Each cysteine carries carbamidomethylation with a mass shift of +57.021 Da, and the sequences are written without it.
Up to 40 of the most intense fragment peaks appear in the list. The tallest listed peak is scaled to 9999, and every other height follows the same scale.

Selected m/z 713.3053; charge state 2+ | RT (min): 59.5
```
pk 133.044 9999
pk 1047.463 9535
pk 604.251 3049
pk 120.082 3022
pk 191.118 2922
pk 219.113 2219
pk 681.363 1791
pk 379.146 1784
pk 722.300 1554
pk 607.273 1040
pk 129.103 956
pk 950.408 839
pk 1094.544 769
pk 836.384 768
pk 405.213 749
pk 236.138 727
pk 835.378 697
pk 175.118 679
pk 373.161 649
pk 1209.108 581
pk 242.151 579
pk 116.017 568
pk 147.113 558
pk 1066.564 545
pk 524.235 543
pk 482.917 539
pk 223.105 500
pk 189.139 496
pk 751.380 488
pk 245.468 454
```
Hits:
1) AFCPDLDSDNSGK	almost certain
Modified residues: only the fixed ones | Chemical formula: C58H88N16O24S | Monoisotopic mass: 1424.5878 Da | Error: +5.8 ppm | Matched intensity: 80% | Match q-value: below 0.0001 | Protein's organism: Mus musculus | Observed mass: 1424.596 Da
Annotated peaks: immonium F (120.082); y1-18 (129.103); immonium C(cam) (133.044); y1 (147.113); a2 (191.118); b2 (219.113); b3 (379.146); y4 (405.213); y10(2+) (524.235); y11(2+) (604.251); y6 (607.273); y7 (722.300); y8 (835.378); y9 (950.408); y10 (1047.463)

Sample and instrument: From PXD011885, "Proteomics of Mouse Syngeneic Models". The material is from Mus musculus. Recorded for this sample: strain: EL4; tumor type: T cell lymphoma; extract: membrane-enriched fraction. Cleavage enzyme: trypsin. Mass spectrometer Q Exactive, fragmentation HCD.